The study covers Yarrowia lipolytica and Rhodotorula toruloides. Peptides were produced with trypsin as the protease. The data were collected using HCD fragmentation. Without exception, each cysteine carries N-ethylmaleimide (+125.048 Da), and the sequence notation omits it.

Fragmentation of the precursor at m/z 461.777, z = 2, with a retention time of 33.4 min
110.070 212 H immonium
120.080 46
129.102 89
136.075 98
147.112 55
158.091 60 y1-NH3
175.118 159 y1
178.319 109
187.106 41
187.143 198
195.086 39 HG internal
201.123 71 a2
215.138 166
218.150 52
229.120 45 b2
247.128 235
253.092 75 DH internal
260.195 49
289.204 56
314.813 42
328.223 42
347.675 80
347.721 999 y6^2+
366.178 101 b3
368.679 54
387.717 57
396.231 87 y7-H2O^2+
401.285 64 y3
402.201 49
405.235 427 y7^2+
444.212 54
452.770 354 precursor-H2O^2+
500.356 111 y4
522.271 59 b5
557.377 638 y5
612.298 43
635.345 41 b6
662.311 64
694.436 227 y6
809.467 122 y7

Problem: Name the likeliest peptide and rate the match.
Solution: IDHGVLIR, probability 99%

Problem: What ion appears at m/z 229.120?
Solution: The ion b2 gives the peak at m/z 229.120; it corresponds to the first 2 residues (ID), charge 1+.